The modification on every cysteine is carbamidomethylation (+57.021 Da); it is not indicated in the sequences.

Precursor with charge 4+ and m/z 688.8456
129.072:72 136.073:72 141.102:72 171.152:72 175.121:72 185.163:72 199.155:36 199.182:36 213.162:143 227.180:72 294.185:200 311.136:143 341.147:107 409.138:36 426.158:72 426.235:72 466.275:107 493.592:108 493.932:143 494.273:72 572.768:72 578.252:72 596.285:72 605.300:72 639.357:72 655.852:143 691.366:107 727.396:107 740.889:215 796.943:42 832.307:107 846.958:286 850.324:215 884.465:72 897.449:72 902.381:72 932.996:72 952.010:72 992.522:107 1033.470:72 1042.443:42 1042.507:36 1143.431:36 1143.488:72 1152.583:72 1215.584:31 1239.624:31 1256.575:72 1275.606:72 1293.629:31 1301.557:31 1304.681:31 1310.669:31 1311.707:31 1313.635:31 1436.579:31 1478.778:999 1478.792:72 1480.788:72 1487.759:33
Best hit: EAQNYEDPITIPAGDIKGNPYYKR 90%
Modifications: none | Formula: C123H186N32O40 | Error: +1.0 ppm | Share of listed intensity explained: 50% | Cleavages seen: 8 of 23 | Neutral mass: 2751.353 Da
Peak annotations:
y1 175.121
y3 466.275
y7 897.449
y11 1310.669
y11++ 655.852
y12++ 691.366
y13 1478.778
y13+++ 493.592
y15++ 846.958
y17++ 952.010
b7 850.324
b3-H2O 311.136
b4-NH3 426.158
b7-H2O 832.307
b9-H2O 1042.443
b10-H2O 1143.488
b11-H2O 1256.575
int PAGD 341.147
Imm-Y 136.073

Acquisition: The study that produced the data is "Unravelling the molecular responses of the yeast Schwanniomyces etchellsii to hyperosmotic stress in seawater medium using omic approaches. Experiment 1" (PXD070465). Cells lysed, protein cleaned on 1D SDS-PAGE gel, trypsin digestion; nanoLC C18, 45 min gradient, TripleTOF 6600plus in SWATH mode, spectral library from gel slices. Experimental condition: organism: Schwanniomyces etchellsii; strain: CECT 11406; material: yeast cells. Cleavage enzyme: trypsin. The instrument used was TripleTOF 6600+.